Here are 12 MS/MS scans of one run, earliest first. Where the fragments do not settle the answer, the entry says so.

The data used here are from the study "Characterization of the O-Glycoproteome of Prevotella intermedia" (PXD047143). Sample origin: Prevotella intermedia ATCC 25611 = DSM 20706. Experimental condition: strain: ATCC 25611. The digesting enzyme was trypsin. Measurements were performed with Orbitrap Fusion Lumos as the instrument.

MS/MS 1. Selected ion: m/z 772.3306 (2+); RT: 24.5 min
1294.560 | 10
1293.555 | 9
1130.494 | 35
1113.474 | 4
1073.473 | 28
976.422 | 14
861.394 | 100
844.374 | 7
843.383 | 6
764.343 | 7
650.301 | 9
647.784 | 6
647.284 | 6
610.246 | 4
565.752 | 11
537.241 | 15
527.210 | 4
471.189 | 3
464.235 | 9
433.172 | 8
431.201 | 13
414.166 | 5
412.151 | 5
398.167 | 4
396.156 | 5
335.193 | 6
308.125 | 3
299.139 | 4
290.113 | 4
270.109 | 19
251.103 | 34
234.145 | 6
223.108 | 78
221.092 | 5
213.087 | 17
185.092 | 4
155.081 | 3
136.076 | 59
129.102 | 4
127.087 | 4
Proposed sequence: SYYGPDPNGEETSK
Match probability: 0.99
Could also be: none
Labelled peaks: 861.394 [y8+], 223.108 [a2+], 136.076 [imm(Y)], 1130.494 [y11+], 251.103 [b2+], 1073.473 [y10+], 270.109 [internal-GPD], 213.087 [internal-PD], 537.241 [y10++], 976.422 [y9+], 431.201 [y8++], 565.752 [y11++], 1294.560 [y12+ isotope], 1293.555 [y12+], 650.301 [y6+], 464.235 [y4+], 433.172 [internal-YGPD], 764.343 [y7+], 844.374 [y8-NH3+], 234.145 [y2+], 647.784 [y12++ isotope], 647.284 [y12++], 335.193 [y3+], 843.383 [y8-H2O+], 221.092 [internal-YG], 414.166 [b3+], 396.156 [b3-H2O+], 398.167 [internal-PNGE], 127.087 [internal-GP-CO], 527.210 [internal-PNGEE], 610.246 [internal-PDPNGE], 185.092 [internal-PD-CO], 129.102 [y1-H2O+], 1113.474 [y11-NH3+], 471.189 [b4+], 155.081 [internal-GP]

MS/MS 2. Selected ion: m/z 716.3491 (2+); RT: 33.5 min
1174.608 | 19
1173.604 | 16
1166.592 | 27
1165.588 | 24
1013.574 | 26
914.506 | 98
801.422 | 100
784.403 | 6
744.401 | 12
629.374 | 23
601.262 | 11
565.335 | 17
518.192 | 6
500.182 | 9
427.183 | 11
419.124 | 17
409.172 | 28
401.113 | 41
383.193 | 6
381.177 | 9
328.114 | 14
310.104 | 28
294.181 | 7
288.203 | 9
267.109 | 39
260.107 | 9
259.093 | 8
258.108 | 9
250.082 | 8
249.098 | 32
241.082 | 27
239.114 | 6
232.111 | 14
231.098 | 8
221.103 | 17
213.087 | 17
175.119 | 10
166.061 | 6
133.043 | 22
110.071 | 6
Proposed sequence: [Acetyl]-SEC[Carbamidomethyl]VIGDNNIIR
Match probability: 0.75
Could also be: none
Labelled peaks: 801.422 [y7+], 914.506 [y8+], 401.113 [b3-H2O+], 241.082 [b2-H2O+], 1013.574 [y9+], 629.374 [y5+], 133.043 [imm(C(cam))], 1174.608 [y10+ isotope], 419.124 [b3+], 1173.604 [y10+], 232.111 [internal-C[Carbamidomethyl]V-CO], 744.401 [y6+], 175.119 [y1+], 260.107 [internal-C[Carbamidomethyl]V], 500.182 [b4-H2O+], 288.203 [y2+], 231.098 [a2+], 259.093 [b2+], 518.192 [b4+], 784.403 [y7-NH3+]

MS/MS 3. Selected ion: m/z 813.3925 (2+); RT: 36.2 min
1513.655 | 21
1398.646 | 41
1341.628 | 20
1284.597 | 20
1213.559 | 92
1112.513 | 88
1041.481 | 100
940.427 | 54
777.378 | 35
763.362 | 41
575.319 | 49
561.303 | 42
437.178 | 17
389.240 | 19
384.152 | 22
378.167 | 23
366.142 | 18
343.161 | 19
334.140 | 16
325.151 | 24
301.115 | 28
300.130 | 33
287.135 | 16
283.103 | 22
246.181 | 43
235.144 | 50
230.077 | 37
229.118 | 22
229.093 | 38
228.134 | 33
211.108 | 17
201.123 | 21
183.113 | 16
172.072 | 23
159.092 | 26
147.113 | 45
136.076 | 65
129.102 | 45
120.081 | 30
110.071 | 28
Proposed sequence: INGGATATYSDWE[Methyl]VK
Match probability: 0.85
Could also be: none
Labelled peaks: 1041.481 [y8+], 1213.559 [y10+], 1112.513 [y9+], 136.076 [imm(Y)], 940.427 [y7+], 575.319 [y4+], 147.113 [y1+], 129.102 [y1-H2O+], 246.181 [y2+], 1398.646 [y13+], 229.093 [internal-NGG], 777.378 [y6+], 300.130 [internal-NGGA], 228.134 [b2+], 159.092 [imm(W)], 325.151 [b4-NH3+], 172.072 [internal-NG], 1284.597 [y11+], 1341.628 [y12+], 389.240 [y3+], 211.108 [b2-NH3+], 287.135 [internal-GGAT]

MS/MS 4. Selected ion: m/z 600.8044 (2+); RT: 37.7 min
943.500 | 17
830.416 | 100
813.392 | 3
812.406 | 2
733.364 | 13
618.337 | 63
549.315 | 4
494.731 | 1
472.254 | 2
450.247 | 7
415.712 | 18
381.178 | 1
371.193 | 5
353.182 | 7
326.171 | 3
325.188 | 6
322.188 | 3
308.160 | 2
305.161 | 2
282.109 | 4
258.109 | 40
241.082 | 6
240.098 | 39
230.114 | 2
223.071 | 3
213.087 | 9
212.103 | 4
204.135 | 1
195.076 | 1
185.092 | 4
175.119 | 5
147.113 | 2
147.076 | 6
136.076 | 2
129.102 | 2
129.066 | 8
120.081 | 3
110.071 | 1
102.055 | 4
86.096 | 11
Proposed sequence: EQLPDS[Dehydrated]VQFR
Match probability: 0.90
Could also be: none
Labelled peaks: 830.416 [y7+], 618.337 [y5+], 258.109 [b2+], 240.098 [b2-H2O+], 415.712 [y7++], 943.500 [y8+], 733.364 [y6+], 86.096 [imm(L/I)], 213.087 [internal-PD], 353.182 [b3-H2O+], 450.247 [y3+], 241.082 [b2-NH3+], 175.119 [y1+], 371.193 [b3+], 282.109 [internal-PDS[Dehydrated]], 549.315 [y4+], 102.055 [a1+], 185.092 [internal-PD-CO], 813.392 [y7-NH3+], 120.081 [imm(F)], 326.171 [internal-LPD], 322.188 [y2+], 230.114 [a2+], 472.254 [y8++], 305.161 [y2-NH3+], 812.406 [y7-H2O+], 381.178 [internal-PDS[Dehydrated]V]

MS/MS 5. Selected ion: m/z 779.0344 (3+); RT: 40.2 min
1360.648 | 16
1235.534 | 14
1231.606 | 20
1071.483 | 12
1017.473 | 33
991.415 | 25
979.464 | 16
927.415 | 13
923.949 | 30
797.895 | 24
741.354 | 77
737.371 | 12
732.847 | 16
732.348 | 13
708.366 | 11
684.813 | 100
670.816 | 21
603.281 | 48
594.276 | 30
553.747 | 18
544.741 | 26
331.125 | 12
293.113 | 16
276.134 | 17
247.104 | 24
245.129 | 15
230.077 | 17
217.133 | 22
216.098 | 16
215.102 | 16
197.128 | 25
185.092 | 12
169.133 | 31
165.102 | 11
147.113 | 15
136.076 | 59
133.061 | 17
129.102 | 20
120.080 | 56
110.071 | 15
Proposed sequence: NTADHEVHTTVYLIYETTNN
Match probability: 0.90
Could also be: none
Labelled peaks: 684.813 [b12++], 741.354 [b13++], 136.076 [imm(Y)], 603.281 [b11++], 594.276 [b11-H2O++], 544.741 [b10-H2O++], 797.895 [b14++], 247.104 [y2+], 553.747 [b10++], 133.061 [y1+], 230.077 [y2-NH3+], 732.847 [b13-NH3++], 293.113 [internal-YE], 216.098 [b2+], 110.071 [imm(H)], 732.348 [b13-H2O++], 331.125 [y3-NH3+]

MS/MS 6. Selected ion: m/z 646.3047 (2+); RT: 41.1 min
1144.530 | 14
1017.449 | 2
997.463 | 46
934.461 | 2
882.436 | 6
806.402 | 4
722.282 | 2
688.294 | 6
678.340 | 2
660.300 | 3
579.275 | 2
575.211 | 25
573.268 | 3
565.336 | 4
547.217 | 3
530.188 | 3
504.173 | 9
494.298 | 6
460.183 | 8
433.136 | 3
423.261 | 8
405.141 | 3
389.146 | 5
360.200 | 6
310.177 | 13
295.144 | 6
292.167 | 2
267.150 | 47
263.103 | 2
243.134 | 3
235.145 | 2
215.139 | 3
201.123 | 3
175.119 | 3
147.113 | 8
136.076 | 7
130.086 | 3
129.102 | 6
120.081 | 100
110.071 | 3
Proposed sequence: FFDN[Ammonia-loss]GYAAIYK
Match probability: 0.70
Could also be: none
Labelled peaks: 120.081 [imm(F)], 267.150 [a2+], 997.463 [y9+], 1144.530 [y10+], 310.177 [y2+], 147.113 [y1+], 423.261 [y3+], 136.076 [imm(Y)], 494.298 [y4+], 129.102 [y1-H2O+], 882.436 [y8+], 295.144 [b2+], 389.146 [internal-N[Ammonia-loss]GYA], 565.336 [y5+], 433.136 [internal-DN[Ammonia-loss]GY], 130.086 [y1-NH3+], 292.167 [y2-H2O+], 263.103 [internal-FD]

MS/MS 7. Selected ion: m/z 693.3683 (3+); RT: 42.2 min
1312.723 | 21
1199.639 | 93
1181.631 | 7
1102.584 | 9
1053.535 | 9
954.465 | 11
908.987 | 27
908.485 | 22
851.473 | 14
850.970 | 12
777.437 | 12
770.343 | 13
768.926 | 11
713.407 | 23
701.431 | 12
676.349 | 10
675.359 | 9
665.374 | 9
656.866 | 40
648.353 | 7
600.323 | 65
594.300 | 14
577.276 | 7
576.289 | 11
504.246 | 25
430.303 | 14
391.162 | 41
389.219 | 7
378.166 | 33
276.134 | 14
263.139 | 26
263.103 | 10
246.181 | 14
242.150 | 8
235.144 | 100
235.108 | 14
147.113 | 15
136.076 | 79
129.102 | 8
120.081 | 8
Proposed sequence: YVDFQILPSQADRN[Deamidated]AIVK
Match probability: 0.98
Could also be: none
Labelled peaks: 235.144 [a2+], 1199.639 [y11+], 136.076 [imm(Y)], 600.323 [y11++], 391.162 [internal-DFQ], 656.866 [y12++], 378.166 [b3+], 908.987 [y16++ isotope], 263.139 [b2+], 504.246 [internal-DFQI], 713.407 [y13++], 908.485 [y16++], 1312.723 [y12+], 147.113 [y1+], 276.134 [internal-FQ], 430.303 [y4+], 246.181 [y2+], 851.473 [y15++ isotope], 235.108 [internal-DF-CO], 777.437 [y14++], 850.970 [y15++], 701.431 [y6+], 768.926 [y14-NH3++], 263.103 [internal-DF], 1102.584 [y10+], 129.102 [y1-H2O+], 242.150 [internal-QI], 120.081 [imm(F)], 389.219 [internal-FQI], 1181.631 [y11-H2O+], 648.353 [y12-NH3++]

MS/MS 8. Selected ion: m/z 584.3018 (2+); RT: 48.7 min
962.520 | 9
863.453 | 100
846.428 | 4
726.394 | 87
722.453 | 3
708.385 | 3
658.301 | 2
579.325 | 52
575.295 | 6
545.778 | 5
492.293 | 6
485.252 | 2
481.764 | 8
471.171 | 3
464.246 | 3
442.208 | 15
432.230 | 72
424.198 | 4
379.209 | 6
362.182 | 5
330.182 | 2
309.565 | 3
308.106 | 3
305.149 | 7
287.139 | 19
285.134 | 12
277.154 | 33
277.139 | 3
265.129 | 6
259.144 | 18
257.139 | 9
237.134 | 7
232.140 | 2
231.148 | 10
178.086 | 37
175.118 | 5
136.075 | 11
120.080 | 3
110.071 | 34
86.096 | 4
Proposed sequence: [Acetyl]-YVHFSIFGR
Match probability: 0.85
Could also be: none
Labelled peaks: 863.453 [y7+], 726.394 [y6+], 432.230 [y7++], 579.325 [y5+], 178.086 [a1+], 110.071 [imm(H)], 277.154 [a2+], 287.139 [b2-H2O+], 442.208 [b3+], 285.134 [internal-HF], 136.075 [imm(Y)], 257.139 [internal-HF-CO], 962.520 [y8+], 481.764 [y8++], 305.149 [b2+], 237.134 [internal-VH], 492.293 [y4+], 575.295 [p-H2O++], 379.209 [y3+], 175.118 [y1+], 362.182 [y3-NH3+], 424.198 [b3-H2O+], 86.096 [imm(L/I)], 846.428 [y7-NH3+], 120.080 [imm(F)], 708.385 [y6-H2O+], 485.252 [internal-HFSI], 658.301 [b5-H2O+], 232.140 [y2+]

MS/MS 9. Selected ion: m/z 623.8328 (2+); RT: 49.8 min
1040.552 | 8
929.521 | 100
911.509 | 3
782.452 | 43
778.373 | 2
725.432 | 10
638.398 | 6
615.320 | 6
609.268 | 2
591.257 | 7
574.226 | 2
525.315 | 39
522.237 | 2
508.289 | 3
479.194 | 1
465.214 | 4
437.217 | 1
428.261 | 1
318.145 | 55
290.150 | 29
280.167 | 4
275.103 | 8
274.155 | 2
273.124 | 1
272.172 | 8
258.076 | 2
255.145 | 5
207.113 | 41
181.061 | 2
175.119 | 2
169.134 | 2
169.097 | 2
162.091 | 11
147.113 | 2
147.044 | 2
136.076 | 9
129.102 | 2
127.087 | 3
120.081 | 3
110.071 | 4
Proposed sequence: [Delta:H(2)C(2)]-YQFGSLPGVPR
Match probability: 0.90
Could also be: none
Labelled peaks: 929.521 [y9+], 318.145 [b2+], 782.452 [y8+], 525.315 [y5+], 290.150 [a2+], 162.091 [a1+], 725.432 [y7+], 136.076 [imm(Y)], 272.172 [y2+], 1040.552 [y10-NH3+], 591.257 [b5-H2O+], 615.320 [p-NH3++], 638.398 [y6+], 255.145 [y2-NH3+], 465.214 [b3+], 120.081 [imm(F)], 508.289 [y5-NH3+], 911.509 [y9-H2O+], 175.119 [y1+], 522.237 [b4+], 609.268 [b5+], 428.261 [y4+], 437.217 [a3+]

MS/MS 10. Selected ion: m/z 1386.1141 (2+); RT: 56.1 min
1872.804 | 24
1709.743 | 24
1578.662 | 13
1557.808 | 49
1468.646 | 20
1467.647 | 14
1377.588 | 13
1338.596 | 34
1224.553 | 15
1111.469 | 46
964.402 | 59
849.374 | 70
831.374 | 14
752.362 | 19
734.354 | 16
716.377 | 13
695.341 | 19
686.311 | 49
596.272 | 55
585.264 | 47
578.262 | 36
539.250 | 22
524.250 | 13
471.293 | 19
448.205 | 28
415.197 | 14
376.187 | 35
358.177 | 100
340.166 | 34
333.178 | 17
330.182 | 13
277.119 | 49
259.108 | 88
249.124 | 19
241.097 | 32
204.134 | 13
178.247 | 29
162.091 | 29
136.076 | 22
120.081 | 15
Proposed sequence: [Acetyl]-FSVYGVGFYNQENLFDYTHDEGK
Match probability: 0.90
Could also be: none
Labelled peaks: 358.177 [b3-H2O+], 259.108 [b2-H2O+], 849.374 [y7+], 964.402 [y8+], 596.272 [b5+], 686.311 [y6+], 277.119 [b2+], 585.264 [y5+], 1111.469 [y9+], 578.262 [b5-H2O+], 376.187 [b3+], 1338.596 [y11+], 162.091 [a1+], 448.205 [y4+], 1709.743 [y14+], 1872.804 [y15+], 539.250 [b4+], 136.076 [imm(Y)], 1468.646 [y12+ isotope], 695.341 [b6+], 752.362 [b7+], 249.124 [a2+], 333.178 [y3+], 734.354 [b7-H2O+], 1224.553 [y10+], 120.081 [imm(F)], 1467.647 [y12+], 1578.662 [y13-NH3+], 204.134 [y2+]

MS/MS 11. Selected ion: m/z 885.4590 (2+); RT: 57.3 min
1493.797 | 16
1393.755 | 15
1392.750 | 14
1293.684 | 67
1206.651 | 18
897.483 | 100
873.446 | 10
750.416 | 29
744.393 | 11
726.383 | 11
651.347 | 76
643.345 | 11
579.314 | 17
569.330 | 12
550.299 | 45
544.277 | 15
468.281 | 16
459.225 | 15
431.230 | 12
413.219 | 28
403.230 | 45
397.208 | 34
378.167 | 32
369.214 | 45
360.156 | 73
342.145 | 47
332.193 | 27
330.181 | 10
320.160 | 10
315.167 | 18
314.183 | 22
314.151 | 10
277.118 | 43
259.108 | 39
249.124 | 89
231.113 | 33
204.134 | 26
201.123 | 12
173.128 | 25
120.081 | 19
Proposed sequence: EFTVSD[Dehydrated]LVFVTFAQGK
Match probability: 0.85
Could also be: none
Labelled peaks: 897.483 [y8+], 249.124 [a2+], 651.347 [y6+], 360.156 [b3-H2O+], 1293.684 [y12+], 550.299 [y5+], 403.230 [y4+], 277.118 [b2+], 259.108 [b2-H2O+], 397.208 [internal-VSD[Dehydrated]L], 378.167 [b3+], 750.416 [y7+], 332.193 [y3+], 204.134 [y2+], 173.128 [internal-TV-CO], 314.183 [y3-H2O+], 120.081 [imm(F)], 315.167 [y3-NH3+], 1206.651 [y11+], 1493.797 [y14+], 459.225 [b4-H2O+], 1393.755 [y13+ isotope], 1392.750 [y13+], 201.123 [internal-TV], 320.160 [internal-TFA]

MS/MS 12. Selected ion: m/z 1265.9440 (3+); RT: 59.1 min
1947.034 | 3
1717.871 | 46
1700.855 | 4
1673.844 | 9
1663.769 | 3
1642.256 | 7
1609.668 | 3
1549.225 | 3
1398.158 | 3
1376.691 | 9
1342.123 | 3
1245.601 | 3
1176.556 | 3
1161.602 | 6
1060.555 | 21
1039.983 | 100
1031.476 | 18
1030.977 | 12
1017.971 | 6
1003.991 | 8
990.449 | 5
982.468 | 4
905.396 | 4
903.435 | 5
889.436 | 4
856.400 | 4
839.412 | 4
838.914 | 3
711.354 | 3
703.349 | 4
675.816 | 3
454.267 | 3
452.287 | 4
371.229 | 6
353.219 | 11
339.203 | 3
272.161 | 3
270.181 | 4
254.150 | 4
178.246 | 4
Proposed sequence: VGLTVTEQELQNVLNEGTDPMLSQTPFINQQTGR and a calcium ion in place of two protons (+37.947 Da), position not fixed by the fragments
Match probability: 0.40
Could also be: none
Labelled peaks: 1717.871 [y15+], 1060.555 [y9+], 353.219 [b4-H2O+], 1376.691 [y12+], 371.229 [b4+], 1161.602 [y10+], 1700.855 [y15-NH3+], 703.349 [y6+], 254.150 [internal-GLT-H2O], 270.181 [b3+], 452.287 [b5-H2O+], 272.161 [internal-GLT], 1663.769 [y29++]